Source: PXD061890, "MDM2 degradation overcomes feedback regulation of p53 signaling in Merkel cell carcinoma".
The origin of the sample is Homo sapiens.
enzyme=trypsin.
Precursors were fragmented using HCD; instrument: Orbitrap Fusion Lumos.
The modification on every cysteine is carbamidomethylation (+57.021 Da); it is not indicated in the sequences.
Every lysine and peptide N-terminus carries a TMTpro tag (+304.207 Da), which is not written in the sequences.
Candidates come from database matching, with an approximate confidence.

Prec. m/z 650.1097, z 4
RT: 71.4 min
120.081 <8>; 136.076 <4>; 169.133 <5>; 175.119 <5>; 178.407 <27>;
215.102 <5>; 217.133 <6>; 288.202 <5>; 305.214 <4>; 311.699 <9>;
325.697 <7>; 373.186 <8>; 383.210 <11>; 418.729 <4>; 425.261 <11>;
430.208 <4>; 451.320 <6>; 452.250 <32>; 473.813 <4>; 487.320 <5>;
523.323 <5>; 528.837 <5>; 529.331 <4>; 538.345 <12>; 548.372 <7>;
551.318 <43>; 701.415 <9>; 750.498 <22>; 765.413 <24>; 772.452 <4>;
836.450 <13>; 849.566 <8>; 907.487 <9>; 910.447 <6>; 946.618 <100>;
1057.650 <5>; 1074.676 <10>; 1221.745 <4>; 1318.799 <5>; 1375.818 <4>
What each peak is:
imm(F)	120.081
y(1)+	175.119
int. VD	215.102
y(2)+	288.202
intact tag	305.214
int. PFQ	373.186
y(3)+	425.261
int. GPFQ	430.208
b(1)+	452.250
y(8)++	473.813
b(2)-CH4SO+	487.320
a(2)+	523.323
y(9)-NH3++	529.331
y(4)+	538.345
b(2)+	551.318
b(4)-CH4SO+	701.415
y(6)+	750.498
b(4)+	765.413
b(5)-CH4SO+	772.452
b(5)+	836.450
y(7)+	849.566
b(6)+	907.487
y(8)+	946.618
y(9)-NH3+	1057.650
y(9)+	1074.676
y(10)+	1221.745
y(11)+	1318.799
y(12)+	1375.818
Best match: M[Oxidation]VVDAANSNGPFQPVVLLHIR 99%
Monoisotopic mass: 2596.4120 Da | Error: -0.9 ppm | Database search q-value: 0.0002 | From protein: Serine/threonine-protein phosphatase 2A 56 kDa regulatory subunit gamma isoform (PPP2R5C, Q13362) | Residues: 11-31 | Taxon: Homo sapiens | Neutral mass: 2596.410 Da | Order taken from the database: V3-D4, N7-N9, V16-L17